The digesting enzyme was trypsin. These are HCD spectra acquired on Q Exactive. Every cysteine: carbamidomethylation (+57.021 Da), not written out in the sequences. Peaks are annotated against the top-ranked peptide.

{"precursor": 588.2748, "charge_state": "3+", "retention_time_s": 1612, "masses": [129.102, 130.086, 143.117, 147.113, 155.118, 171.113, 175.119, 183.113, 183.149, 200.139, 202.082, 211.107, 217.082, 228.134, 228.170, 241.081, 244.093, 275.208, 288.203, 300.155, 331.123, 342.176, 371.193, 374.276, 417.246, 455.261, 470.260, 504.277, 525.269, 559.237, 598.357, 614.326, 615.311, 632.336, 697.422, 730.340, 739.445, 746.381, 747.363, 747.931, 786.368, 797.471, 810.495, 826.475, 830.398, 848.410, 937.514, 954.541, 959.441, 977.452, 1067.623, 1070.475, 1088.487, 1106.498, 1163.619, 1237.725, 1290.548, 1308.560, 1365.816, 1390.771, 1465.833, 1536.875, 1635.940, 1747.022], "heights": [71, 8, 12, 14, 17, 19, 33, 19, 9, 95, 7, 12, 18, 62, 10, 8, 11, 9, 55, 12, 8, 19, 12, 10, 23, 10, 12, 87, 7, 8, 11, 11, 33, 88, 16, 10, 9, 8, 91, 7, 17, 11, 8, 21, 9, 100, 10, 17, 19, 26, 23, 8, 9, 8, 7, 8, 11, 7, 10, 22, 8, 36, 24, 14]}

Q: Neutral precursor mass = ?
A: The calculation (m/z − 1.00728) × 3 returns 1761.803 Da.

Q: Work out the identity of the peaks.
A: 175.119 -> y1, 288.203 -> y2, 417.246 -> y3, 504.277 -> y4, 632.336 -> y5, 747.363 -> y6, 848.410 -> y7, 977.452 -> y8, 1106.498 -> y9, 1308.560 -> y11, 228.134 -> b2, 342.176 -> b3, 455.261 -> b4, 786.368 -> b7, 614.326 -> y5-H2O, 615.311 -> y5-NH3, 730.340 -> y6-NH3, 830.398 -> y7-H2O, 959.441 -> y8-H2O, 1088.487 -> y9-H2O, 1290.548 -> y11-H2O, 211.107 -> b2-NH3, 525.269 -> b5-NH3, 200.139 -> a2, 217.082 -> internal-TD, 244.093 -> internal-DQ, 331.123 -> internal-DQS

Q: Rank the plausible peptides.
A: NLNLSN[+0.9840]EETDQSEIR [probable, 95%]